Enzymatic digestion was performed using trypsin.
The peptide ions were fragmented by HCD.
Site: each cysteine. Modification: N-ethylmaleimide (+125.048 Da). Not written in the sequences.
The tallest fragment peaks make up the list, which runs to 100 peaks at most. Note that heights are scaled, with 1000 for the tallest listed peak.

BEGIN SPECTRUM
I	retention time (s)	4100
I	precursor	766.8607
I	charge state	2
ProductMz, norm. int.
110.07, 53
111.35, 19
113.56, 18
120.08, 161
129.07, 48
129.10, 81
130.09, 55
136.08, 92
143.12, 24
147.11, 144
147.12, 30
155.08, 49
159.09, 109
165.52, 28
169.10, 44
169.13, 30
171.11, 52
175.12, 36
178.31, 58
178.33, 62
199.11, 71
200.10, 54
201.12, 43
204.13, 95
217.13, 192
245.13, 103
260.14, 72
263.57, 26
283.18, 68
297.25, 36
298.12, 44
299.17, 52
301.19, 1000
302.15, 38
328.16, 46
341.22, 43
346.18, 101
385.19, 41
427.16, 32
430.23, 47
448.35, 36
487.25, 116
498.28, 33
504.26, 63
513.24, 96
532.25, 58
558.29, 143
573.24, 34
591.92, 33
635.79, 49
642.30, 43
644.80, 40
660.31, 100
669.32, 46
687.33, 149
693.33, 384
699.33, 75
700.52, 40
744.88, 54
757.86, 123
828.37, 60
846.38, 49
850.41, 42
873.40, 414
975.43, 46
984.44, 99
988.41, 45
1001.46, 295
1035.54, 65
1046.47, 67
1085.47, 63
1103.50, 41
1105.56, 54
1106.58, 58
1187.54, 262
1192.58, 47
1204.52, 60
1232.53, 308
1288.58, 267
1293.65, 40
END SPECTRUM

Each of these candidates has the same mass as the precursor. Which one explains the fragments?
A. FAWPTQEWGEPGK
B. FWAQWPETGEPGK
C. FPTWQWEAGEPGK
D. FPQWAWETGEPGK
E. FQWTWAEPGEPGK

FPTWQWEAGEPGK, listed as C.

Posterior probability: 0.99
Peak labels:
- F immonium, 120.08
- internal AG, 129.07
- y1-H2O, 129.10
- y1-NH3, 130.09
- y1, 147.11
- internal PG, 155.08
- W immonium, 159.09
- internal PT-CO, 171.11
- internal PT, 199.11
- y2, 204.13
- a2, 217.13
- b2, 245.13
- y3-H2O, 283.18
- y3, 301.19
- b3-H2O, 328.16
- b3, 346.18
- internal PTW, 385.19
- y4, 430.23
- y5, 487.25
- a4, 504.26
- internal PTWQ, 513.24
- b4, 532.25
- y6, 558.29
- y11-H2O++, 635.79
- b5-H2O, 642.30
- y11++, 644.80
- b5, 660.31
- y7-H2O, 669.32
- y7, 687.33
- y12++, 693.33
- precursor-H2O++, 757.86
- internal PTWQWE, 828.37
- y8, 873.40
- b7, 975.43
- y9-NH3, 984.44
- y9, 1001.46
- b8, 1046.47
- b9-H2O, 1085.47
- b9, 1103.50
- y10, 1187.54
- b10, 1232.53
- y11, 1288.58